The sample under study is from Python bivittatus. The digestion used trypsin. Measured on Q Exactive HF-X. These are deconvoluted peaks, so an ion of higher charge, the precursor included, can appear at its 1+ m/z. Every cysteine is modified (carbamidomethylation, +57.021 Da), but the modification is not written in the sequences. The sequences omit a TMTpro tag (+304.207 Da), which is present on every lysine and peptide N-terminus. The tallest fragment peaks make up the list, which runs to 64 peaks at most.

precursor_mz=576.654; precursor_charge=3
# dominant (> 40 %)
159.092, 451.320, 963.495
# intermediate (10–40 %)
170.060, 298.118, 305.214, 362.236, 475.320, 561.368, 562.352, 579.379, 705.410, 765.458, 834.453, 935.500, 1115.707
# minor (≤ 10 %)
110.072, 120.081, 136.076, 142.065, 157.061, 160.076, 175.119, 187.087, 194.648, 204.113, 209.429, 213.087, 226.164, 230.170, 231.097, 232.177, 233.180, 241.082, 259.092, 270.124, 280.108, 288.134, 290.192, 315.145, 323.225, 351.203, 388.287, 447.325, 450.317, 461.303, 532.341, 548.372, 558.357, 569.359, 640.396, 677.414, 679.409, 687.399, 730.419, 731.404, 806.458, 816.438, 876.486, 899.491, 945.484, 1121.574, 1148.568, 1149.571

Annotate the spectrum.
451.32 (y1); 226.16 (y1 2+); 579.38 (y2); 290.19 (y2 2+); 765.46 (y3); 362.24 (b1); 475.32 (b2); 705.41 (b4); 834.45 (b5); 963.50 (b6); 1149.57 (b7); 561.37 (y2-H2O); 562.35 (y2-NH3); 876.49 (y4-H2O); 558.36 (b3-H2O); 687.40 (b4-H2O); 816.44 (b5-H2O); 945.48 (b6-H2O); 447.33 (a2); 548.37 (a3); 677.41 (a4); 806.46 (a5); 935.50 (a6); 1121.57 (a7); 213.09 (int TE-H2O); 231.10 (int TE); 241.08 (int EQ[Deamidated]-H2O); 259.09 (int EQ[Deamidated]); 315.15 (int WQ); 159.09 (imm. W); 305.21 (intact tag)

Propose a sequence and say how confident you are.
GLTEQ[Deamidated]EWQK
Confidence in the match: 0.99

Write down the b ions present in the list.
b1, b2, b4, b5, b6 and b7.

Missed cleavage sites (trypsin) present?
No missed sites.

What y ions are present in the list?
y1, y2 and y3.

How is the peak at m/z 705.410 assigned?
m/z 705.410 = b4; the first 4 residues (GLTE), charge 1+.